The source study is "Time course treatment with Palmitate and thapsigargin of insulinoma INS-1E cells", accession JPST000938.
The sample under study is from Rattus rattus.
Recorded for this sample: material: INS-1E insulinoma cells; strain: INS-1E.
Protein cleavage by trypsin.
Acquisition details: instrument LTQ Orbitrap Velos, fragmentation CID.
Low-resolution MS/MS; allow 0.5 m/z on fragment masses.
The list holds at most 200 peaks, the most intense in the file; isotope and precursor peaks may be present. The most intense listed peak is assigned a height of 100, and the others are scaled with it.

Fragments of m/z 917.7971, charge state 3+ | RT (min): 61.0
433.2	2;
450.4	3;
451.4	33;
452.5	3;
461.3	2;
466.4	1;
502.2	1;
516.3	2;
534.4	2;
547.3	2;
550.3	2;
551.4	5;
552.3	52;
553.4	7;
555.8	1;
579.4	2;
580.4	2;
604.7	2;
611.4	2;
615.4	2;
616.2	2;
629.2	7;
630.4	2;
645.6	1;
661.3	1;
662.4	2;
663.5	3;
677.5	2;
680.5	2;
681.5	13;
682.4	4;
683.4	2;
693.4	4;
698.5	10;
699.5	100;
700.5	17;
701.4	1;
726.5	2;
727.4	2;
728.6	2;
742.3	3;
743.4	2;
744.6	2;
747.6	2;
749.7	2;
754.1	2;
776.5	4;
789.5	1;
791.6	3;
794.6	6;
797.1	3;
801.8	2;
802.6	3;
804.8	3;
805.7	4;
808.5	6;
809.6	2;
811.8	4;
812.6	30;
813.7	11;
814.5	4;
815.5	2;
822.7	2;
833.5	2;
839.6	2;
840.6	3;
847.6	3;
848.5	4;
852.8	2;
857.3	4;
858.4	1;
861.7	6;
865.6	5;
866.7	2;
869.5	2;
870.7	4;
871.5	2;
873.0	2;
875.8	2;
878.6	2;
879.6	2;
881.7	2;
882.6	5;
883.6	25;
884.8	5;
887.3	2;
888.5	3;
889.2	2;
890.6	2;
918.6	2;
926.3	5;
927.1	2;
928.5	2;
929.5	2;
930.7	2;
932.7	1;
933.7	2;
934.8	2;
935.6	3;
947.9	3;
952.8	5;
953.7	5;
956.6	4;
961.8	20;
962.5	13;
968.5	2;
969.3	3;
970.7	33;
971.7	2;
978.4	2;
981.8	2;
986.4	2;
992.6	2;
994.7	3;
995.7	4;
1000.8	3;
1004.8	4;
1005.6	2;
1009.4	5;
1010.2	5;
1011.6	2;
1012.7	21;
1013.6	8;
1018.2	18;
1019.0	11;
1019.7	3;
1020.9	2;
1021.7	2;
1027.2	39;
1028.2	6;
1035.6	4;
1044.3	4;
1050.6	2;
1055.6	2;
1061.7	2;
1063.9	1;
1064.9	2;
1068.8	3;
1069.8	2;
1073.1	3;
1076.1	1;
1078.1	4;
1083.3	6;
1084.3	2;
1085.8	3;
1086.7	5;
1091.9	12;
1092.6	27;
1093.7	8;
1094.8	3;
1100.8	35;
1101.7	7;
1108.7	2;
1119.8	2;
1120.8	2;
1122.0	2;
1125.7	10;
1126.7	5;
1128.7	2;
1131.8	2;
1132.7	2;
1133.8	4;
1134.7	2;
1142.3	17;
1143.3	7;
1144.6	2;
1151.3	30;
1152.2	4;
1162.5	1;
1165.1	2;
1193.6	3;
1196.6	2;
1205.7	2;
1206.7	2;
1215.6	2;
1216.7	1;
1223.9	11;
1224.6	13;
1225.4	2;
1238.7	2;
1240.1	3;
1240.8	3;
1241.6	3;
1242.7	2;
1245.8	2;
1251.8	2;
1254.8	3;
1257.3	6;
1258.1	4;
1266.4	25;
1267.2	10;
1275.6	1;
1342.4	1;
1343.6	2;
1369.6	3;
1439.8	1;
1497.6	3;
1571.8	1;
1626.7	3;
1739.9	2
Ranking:
#1 LHDVNNDGFLDEQELEALFTK[iTRAQ8plex]	0.99
Calculated mass: 2750.3706 Da | Matched intensity: 52% | Bonds covered: 12 of 20 | Measured neutral mass: 2750.369 Da | Residues the ladder does not order: L1-D3, V4-N6, G8-E12
Assigned peaks: 451.4 [y1] | 452.5 [y1 isotope] | 552.3 [y2] | 553.4 [y2 isotope] | 681.5 [y3-H2O] | 693.4 [b6] | 699.5 [y3] | 700.5 [y3 isotope] | 794.6 [y4-H2O] | 808.5 [b7] | 809.6 [b7 isotope] | 812.6 [y4] | 813.7 [y4 isotope] | 883.6 [y5] | 884.8 [y5 isotope] | 961.8 [b17-H2O++ or b17-NH3++] | 970.7 [b17++] | 994.7 [y6-H2O] | 1012.7 [y6] | 1013.6 [y6 isotope] | 1018.2 [b18-H2O++] | 1027.2 [b18++] | 1091.9 [b19-H2O++ or b19-NH3++] | 1100.8 [b19++] | 1125.7 [y7] | 1126.7 [y7 isotope] | 1142.3 [b20-H2O++] | 1151.3 [b20++] | 1193.6 [y18++] | 1254.8 [y8] | 1369.6 [b12] | 1626.7 [b14]